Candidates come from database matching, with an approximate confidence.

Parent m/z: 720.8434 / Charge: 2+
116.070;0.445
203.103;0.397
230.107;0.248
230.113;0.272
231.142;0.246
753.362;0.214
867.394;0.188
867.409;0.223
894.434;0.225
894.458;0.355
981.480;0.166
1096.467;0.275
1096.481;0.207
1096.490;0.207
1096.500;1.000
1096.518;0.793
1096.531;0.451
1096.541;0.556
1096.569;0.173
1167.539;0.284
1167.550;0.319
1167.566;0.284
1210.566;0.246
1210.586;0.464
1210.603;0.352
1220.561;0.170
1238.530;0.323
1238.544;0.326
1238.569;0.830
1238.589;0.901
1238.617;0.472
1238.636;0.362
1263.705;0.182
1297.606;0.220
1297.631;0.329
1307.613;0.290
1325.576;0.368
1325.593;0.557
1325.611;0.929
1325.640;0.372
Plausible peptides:
1. TQFVRFDSDAASP - 99%
Mods: none | Elemental formula: C63H93N17O22 | Theoretical neutral mass: 1439.6681 Da | Precursor mass error: +2.9 ppm | Intensity explained: 37% | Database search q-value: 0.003 | Precursor neutral mass: 1439.672 Da | Order not shown by the fragments: T1-Q2, F3-D7
Explained peaks:
116.07,y1
203.10,y2
230.11,b2
894.46,b7
981.48,b8
1096.50,b9
1167.54,b10
1238.59,b11
1325.61,b12
1220.56,b11-H2O
1307.61,b12-H2O
1210.59,a11

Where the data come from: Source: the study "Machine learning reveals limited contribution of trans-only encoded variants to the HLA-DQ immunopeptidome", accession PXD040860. The sample was taken from Homo sapiens. Sample details: run type: fraction series; strain: IHW09023; material: HLA-homozygous B lymphoblastoid cells; medium: RPMI with 15% fetal bovine serum and sodium pyruvate; extract: HLA-DQ-bound peptides (SPVL3 antibody affinity eluate); fraction: RP-HPLC fraction 21. No protease step here; the peptides were measured undigested. Acquired on TripleTOF 5600.